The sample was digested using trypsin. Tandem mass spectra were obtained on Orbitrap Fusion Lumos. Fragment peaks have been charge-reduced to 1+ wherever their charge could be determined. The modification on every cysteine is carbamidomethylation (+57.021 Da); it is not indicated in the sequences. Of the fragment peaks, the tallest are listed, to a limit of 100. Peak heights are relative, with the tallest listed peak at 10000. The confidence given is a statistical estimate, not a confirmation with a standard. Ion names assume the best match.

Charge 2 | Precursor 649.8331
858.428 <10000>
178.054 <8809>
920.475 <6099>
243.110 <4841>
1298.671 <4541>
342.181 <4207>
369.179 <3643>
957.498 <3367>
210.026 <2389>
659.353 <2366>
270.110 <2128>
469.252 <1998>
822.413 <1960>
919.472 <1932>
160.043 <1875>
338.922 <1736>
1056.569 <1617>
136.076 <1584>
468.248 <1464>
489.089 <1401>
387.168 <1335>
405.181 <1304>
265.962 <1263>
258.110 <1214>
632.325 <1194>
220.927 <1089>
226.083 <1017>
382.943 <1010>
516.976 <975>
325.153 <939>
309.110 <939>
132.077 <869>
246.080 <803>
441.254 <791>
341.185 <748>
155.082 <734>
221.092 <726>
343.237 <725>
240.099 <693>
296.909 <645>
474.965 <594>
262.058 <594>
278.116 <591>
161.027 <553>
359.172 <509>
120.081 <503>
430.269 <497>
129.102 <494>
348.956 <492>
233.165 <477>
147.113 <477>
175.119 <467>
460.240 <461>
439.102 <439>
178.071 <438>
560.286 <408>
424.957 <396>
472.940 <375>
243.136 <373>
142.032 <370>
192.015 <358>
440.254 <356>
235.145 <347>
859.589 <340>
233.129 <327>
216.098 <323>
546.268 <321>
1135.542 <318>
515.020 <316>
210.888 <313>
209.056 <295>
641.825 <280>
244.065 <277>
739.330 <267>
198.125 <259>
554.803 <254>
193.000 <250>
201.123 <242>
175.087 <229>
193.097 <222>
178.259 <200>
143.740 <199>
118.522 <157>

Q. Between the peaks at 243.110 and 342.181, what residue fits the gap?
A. Subtraction gives 99.071, which matches the residue mass of valine (V) (99.068).

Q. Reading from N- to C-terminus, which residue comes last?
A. That is lysine (K).

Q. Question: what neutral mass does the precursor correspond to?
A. The expression (m/z − 1.00728) × 2 evaluates to 1297.652 Da.

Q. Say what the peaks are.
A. 147.11 (y(1)), 343.24 (y(3)), 430.27 (y(4)), 632.33 (y(6)), 858.43 (y(8)), 957.50 (y(9)), 1056.57 (y(10)), 243.11 (b(2)), 342.18 (b(3)), 441.25 (b(4)), 129.10 (y(1)-H2O), 226.08 (b(2)-NH3), 325.15 (b(3)-NH3), 1135.54 (b(11)-NH3), 1298.67 (p)

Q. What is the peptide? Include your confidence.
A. NQVVPESDSPVK 99%

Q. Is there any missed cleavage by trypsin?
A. The peptide contains none.